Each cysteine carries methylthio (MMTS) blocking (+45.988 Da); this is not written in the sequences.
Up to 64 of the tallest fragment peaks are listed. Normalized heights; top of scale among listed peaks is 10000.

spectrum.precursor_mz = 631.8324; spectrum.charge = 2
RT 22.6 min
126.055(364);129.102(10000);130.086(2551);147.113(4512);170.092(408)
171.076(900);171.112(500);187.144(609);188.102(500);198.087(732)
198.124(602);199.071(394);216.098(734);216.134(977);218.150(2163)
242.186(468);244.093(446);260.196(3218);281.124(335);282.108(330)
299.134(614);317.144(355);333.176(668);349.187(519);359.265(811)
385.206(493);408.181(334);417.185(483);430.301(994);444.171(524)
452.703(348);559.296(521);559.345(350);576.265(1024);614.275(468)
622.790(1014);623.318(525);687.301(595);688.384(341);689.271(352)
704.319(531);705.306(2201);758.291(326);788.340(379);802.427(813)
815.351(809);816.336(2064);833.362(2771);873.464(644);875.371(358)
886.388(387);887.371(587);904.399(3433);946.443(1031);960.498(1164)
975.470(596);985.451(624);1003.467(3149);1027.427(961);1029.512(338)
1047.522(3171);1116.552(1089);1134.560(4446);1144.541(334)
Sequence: KSSSANEEAVLK
Confidence in the match: 99%
Alternative assignments: nothing close
Mods: none; Monoisotopic mass: 1261.6514 Da; Bond coverage: 11 of 11; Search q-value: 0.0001; Observed mass: 1261.650 Da
Fragment annotation: 129.102: y1-H2O; 130.086: y1-NH3; 147.113: y1; 171.112: AV internal; 198.124: b2-H2O; 216.098: NE-CO internal; 216.134: b2; 242.186: y2-H2O; 244.093: NE internal; 260.196: y2; 359.265: y3; 408.181: b8-H2O 2+; 417.185: b8 2+; 430.301: y4; 444.171: ANEE internal; 452.703: b9 2+; 559.345: y5; 623.318: prec-NH3 2+; 688.384: y6; 704.319: b7; 802.427: y7; 815.351: b8-H2O; 816.336: b8-NH3; 833.362: b8; 873.464: y8; 886.388: b9-H2O; 887.371: b9-NH3; 904.399: b9; 960.498: y9; 975.470: a10; 985.451: b10-H2O; 1003.467: b10; 1029.512: y10-H2O; 1047.522: y10; 1116.552: b11; 1134.560: y11

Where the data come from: The specimen is from Marchantia polymorpha. Enzyme used for proteolysis: trypsin. How were the spectra acquired? On Orbitrap Exploris 480, using HCD.